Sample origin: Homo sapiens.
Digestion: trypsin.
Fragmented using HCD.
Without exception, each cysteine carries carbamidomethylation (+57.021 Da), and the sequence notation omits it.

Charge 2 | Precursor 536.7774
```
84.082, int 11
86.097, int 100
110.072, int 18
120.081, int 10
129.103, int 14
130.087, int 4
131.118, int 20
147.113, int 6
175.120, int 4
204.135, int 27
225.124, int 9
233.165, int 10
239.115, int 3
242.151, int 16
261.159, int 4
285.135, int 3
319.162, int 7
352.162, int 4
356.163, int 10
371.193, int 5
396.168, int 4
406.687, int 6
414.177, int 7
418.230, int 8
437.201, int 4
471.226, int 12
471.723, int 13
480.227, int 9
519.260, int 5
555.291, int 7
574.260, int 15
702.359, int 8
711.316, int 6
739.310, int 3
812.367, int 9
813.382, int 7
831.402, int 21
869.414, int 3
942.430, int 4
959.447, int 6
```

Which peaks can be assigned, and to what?
y1 at 147.113; y2 at 204.135; y3 at 319.162; y4 at 418.230; y5 at 555.291; y6 at 702.359; y7 at 831.402; b2 at 242.151; b3 at 371.193; b7 at 869.414; y1-H2O at 129.103; y1-NH3 at 130.087; y8-NH3 at 942.430; y8-H2O++ at 471.226; y8-NH3++ at 471.723; b2-NH3 at 225.124; int. FH at 285.135; int. HVD at 352.162; int. EFH-H2O at 396.168; int. EFH at 414.177; immonium K-NH3 at 84.082; immonium L/I at 86.097; immonium H at 110.072; immonium F at 120.081

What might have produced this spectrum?
IQEFHVDGK
Confidence: high